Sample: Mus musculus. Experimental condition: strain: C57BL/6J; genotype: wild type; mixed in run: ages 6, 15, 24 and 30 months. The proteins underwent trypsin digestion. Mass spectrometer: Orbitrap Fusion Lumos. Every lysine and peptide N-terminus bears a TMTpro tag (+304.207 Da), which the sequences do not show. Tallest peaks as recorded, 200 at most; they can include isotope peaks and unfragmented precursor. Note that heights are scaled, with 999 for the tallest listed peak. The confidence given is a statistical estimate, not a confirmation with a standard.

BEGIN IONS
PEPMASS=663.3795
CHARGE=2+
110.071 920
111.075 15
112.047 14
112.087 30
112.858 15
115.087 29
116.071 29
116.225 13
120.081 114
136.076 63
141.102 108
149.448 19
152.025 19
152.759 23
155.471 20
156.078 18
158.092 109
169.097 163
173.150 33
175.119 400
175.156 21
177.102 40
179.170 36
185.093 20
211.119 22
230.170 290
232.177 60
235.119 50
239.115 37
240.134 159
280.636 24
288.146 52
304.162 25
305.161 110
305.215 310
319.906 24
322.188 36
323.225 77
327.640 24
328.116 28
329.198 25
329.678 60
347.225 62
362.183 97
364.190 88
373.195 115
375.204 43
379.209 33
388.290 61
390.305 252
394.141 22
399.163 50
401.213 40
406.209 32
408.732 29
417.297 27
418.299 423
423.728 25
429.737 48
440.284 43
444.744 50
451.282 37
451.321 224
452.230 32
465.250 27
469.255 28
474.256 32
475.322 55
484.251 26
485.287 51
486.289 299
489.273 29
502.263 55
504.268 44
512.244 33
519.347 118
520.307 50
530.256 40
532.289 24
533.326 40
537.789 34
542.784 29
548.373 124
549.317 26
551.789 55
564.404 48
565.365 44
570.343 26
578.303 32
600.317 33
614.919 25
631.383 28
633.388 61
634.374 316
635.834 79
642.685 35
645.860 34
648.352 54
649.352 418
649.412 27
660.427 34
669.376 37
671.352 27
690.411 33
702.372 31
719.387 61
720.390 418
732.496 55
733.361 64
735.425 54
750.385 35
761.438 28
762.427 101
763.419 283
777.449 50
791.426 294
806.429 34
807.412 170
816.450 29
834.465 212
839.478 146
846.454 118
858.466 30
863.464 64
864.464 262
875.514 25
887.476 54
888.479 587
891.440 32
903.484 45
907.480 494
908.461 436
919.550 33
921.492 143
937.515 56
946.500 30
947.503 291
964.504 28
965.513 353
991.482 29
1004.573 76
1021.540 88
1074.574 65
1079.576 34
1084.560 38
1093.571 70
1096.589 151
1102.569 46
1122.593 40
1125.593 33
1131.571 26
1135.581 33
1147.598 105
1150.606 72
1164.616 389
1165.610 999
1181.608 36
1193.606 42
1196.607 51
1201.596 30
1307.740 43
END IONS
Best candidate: ITGGGSGIGFR
Reliability: firm
PTMs: only the fixed ones
Chemical formula: C52[13C]7H97N15[15N]2O17
Monoisotopic mass: 1324.7424 Da
Mass error: +1.6 ppm
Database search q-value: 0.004
From protein: Peroxisomal 2,4-dienoyl-CoA reductase [(3E)-enoyl-CoA-producing] (Decr2, Q9WV68)
Residues: 33-43
Species: Mus musculus
Termini: one end was not made by the enzyme
Order taken from the database: none
Matched peaks: 112.087 is R-NH3 immonium; 120.081 is F immonium; 158.092 is y1-NH3; 175.119 is y1; 305.161 is y2-NH3; 305.215 is whole tag; 322.188 is y2; 362.183 is y3-NH3; 375.204 is internal GIGF; 379.209 is y3; 390.305 is a1; 418.299 is b1; 519.347 is b2; 532.289 is y5-NH3; 548.373 is a3; 549.317 is y5; 633.388 is b4; 690.411 is b5; 733.361 is y8-NH3; 750.385 is y8; 777.449 is b6; 807.412 is y9; 816.450 is b7-H2O; 834.465 is b7; 891.440 is y10-NH3; 908.461 is y10; 1004.573 is b9